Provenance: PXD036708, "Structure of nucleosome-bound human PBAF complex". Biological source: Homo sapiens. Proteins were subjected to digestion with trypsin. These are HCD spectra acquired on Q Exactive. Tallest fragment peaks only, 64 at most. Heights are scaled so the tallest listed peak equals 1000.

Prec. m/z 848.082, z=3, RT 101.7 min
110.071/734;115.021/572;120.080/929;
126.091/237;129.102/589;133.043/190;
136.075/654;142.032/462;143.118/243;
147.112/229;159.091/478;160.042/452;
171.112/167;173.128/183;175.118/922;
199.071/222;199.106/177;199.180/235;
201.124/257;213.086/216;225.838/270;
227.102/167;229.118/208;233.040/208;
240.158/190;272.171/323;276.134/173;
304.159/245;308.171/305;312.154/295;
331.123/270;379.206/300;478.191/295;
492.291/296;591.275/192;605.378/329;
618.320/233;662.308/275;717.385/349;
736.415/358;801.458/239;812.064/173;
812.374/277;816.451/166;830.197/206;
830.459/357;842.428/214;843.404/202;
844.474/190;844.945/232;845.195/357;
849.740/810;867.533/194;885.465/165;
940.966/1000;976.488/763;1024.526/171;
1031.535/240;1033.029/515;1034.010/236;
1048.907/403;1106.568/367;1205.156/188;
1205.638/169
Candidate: DSQFLAPDVTSTQVNTVVSGALDR with a sodium ion in place of a proton (+21.982 Da) (unlocalised)
Posterior probability: 40%
Assignments: 940.966 = y18(2+) | 120.080 = imm F | 175.118 = y1 | 976.488 = y19(2+) | 1033.029 = y20(2+) | 1106.568 = y21(2+) | 717.385 = y7 | 478.191 = b4 | 662.308 = b6 | 331.123 = b3 | 1031.535 = y10 | 618.320 = y6 | 591.275 = b5 | 1024.526 = y20-NH3(2+) | 816.451 = y8